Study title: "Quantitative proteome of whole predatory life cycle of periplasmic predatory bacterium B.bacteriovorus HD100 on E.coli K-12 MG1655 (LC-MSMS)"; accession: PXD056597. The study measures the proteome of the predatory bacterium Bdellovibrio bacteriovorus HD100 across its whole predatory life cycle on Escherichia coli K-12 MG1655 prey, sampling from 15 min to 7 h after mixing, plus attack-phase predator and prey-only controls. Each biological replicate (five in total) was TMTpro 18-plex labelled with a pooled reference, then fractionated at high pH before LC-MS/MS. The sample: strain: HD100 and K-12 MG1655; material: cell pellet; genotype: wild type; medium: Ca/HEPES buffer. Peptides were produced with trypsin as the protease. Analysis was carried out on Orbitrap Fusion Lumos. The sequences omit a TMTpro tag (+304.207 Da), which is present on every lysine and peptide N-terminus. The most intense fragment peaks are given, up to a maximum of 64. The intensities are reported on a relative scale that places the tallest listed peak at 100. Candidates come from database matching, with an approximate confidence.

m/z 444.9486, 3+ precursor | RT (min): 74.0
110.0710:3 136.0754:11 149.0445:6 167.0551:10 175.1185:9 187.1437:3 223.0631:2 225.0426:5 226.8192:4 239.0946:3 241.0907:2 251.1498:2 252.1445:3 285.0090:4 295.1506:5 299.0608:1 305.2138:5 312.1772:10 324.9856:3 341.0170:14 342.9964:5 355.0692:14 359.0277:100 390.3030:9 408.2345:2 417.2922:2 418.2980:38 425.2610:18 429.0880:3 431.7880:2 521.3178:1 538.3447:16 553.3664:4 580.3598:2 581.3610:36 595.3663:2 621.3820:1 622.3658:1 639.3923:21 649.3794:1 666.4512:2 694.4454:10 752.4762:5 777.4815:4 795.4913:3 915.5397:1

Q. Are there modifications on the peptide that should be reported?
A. No modification to report.

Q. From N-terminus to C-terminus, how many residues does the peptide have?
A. Residues: 8.

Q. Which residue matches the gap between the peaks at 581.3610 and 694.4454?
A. The observed gap, 113.0844, agrees with the residue mass of leucine or isoleucine (L/I), 113.0841.

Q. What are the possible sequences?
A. IYLTLIHR [99%]

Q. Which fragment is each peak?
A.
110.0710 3 imm. H
136.0754 11 imm. Y
149.0445 6 n/a
167.0551 10 n/a
175.1185 9 y1
187.1437 3 n/a
223.0631 2 n/a
225.0426 5 n/a
226.8192 4 n/a
239.0946 3 n/a
241.0907 2 n/a
251.1498 2 int. IH
252.1445 3 n/a
285.0090 4 n/a
295.1506 5 y2-17
299.0608 1 n/a
305.2138 5 whole tag
312.1772 10 y2
324.9856 3 n/a
341.0170 14 n/a
342.9964 5 n/a
355.0692 14 n/a
359.0277 100 n/a
390.3030 9 a1
408.2345 2 y3-17
417.2922 2 n/a
418.2980 38 b1
425.2610 18 y3
429.0880 3 n/a
431.7880 2 n/a
521.3178 1 y4-17
538.3447 16 y4
553.3664 4 a2
580.3598 2 n/a
581.3610 36 b2
595.3663 2 n/a
621.3820 1 y5-18
622.3658 1 y5-17
639.3923 21 y5
649.3794 1 n/a
666.4512 2 a3
694.4454 10 b3
752.4762 5 y6
777.4815 4 b4-18
795.4913 3 b4
915.5397 1 y7

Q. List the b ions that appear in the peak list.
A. b1, b2, b3 and b4.

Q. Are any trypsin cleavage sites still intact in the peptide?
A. No missed cleavages.

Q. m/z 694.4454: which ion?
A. The annotation at m/z 694.4454 is b3, which stands for the first 3 residues (IYL), charge 1+.

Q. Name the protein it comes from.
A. Dihydrofolate reductase (folA, Q6MID1), residues 124 to 131.